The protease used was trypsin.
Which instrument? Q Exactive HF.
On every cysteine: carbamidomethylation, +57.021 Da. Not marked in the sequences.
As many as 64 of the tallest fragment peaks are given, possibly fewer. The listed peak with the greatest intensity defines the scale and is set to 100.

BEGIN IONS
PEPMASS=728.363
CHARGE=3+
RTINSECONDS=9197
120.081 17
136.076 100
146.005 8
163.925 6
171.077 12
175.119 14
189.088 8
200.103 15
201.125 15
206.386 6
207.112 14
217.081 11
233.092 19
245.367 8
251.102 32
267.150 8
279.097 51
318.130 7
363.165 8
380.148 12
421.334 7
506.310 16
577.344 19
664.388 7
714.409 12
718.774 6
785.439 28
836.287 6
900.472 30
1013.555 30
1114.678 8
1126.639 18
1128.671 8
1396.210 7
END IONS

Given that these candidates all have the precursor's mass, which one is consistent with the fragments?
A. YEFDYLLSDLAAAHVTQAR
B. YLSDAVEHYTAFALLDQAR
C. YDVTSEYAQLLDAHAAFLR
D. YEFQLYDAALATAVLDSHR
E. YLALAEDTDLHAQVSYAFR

C, peptide YDVTSEYAQLLDAHAAFLR.

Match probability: 99%
Assignments:
120.081: immonium F
136.076: immonium Y
171.077: int TS-H2O
175.119: y1
189.088: int TS
200.103: int AQ
201.125: int VT
217.081: int SE
251.102: a2
279.097: b2
318.130: int TSE
363.165: int YAQ
380.148: int SEY
506.310: y4
577.344: y5
714.409: y6
785.439: y7
900.472: y8
1013.555: y9
1126.639: y10